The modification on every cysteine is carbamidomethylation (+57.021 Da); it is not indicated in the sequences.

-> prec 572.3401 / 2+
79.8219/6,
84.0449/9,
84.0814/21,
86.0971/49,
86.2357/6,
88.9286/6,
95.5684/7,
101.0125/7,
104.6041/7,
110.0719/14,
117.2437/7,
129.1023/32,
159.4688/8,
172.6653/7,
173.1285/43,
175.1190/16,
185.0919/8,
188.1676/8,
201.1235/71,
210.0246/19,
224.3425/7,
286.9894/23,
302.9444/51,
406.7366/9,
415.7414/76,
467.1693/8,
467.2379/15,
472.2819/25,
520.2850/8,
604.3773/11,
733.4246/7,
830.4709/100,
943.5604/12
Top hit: SLLPEKTVTR - 0.99
Mods: none | Molecular formula: C50H90N14O16 | Matched intensity: 64% | From protein: Small ribosomal subunit protein uS9m (MRPS9, P82933) | Location: 183-192 | Observed mass: 1142.666 Da | Order taken from the database: S1-L2, K6-T9
Assignments: 84.0449 imm E-H2O, 84.0814 imm K-NH3, 86.0971 imm L/I, 173.1285 a2, 175.1190 y1, 201.1235 b2, 406.7366 y7-H2O++, 415.7414 y7++, 472.2819 y8++, 604.3773 y5, 733.4246 y6, 830.4709 y7, 943.5604 y8

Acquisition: In terms of species, the sample is from Homo sapiens. Whole cell NP-40 extracts; FLAG M2 agarose immunoprecipitation; on-bead trypsin digestion after reduction/alkylation; nanoLC C18 25 cm, 50-min gradient; Q Exactive HF data-dependent top10 acquisition, label free. Recorded for this sample: strain: HEK293; material: cells; extract: FLAG immunoprecipitation. The enzyme used for digestion was trypsin. The spectra come from Q Exactive HF, and fragmentation was by HCD.